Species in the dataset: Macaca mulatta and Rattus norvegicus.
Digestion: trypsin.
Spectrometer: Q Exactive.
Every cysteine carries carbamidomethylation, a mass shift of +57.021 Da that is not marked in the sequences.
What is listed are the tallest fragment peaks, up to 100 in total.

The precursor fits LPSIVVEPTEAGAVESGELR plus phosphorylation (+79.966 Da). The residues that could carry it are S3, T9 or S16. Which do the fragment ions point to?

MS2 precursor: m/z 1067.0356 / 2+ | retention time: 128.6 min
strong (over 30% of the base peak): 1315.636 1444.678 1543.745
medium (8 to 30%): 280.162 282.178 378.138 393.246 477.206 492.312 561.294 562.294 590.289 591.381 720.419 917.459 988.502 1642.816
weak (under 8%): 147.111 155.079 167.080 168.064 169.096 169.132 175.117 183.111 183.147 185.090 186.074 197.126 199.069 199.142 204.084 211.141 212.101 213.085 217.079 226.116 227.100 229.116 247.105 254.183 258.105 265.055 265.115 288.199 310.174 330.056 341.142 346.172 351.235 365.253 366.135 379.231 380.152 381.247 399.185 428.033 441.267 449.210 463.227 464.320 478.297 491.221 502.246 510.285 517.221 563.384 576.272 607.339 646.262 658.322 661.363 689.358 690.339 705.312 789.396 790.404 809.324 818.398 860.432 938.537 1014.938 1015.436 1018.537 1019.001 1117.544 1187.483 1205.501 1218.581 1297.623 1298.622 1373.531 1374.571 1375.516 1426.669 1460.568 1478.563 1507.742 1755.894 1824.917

The answer is S3, corresponding to LPS(+79.97)IVVEPTEAGAVESGELR. For y13 at 1315.636, y14 at 1444.678 and y15 at 1543.745, S3 gives a match and placement on T9 gives none. S3 accounts for y13 at 1315.636, y14 at 1444.678 and y15 at 1543.745, which S16 cannot do.

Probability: 90%
Ions assigned: 175.12 -> y1, 183.15 -> a2, 199.07 -> internal ES-H2O, 199.14 -> internal VV, 211.14 -> b2, 217.08 -> internal ES, 227.10 -> internal EP, 229.12 -> internal VE, 258.11 -> internal EAG, 265.06 -> internal PS(+79.97), 280.16 -> b3-H3PO4, 288.20 -> y2, 378.14 -> b3, 380.15 -> internal S(+79.97)IV, 393.25 -> b4-H3PO4, 399.19 -> internal PTEA, 441.27 -> internal IVVE, 463.23 -> a4, 477.21 -> internal PS(+79.97)IV, 491.22 -> b4, 492.31 -> b5-H3PO4, 561.29 -> y5, 562.29 -> a5, 576.27 -> internal PS(+79.97)IVV, 590.29 -> b5, 591.38 -> b6-H3PO4, 658.32 -> y13++, 661.36 -> a6, 689.36 -> b6, 690.34 -> y6, 705.31 -> internal PS(+79.97)IVVE, 720.42 -> b7-H3PO4, 789.40 -> y7, 790.40 -> a7, 818.40 -> b7, 860.43 -> y8, 917.46 -> y9, 988.50 -> y10, 1117.54 -> y11, 1218.58 -> y12, 1297.62 -> y13-H2O, 1298.62 -> y13-NH3, 1315.64 -> y13, 1426.67 -> y14-H2O, 1444.68 -> y14, 1543.75 -> y15, 1642.82 -> y16, 1755.89 -> y17, 1824.92 -> y18-H3PO4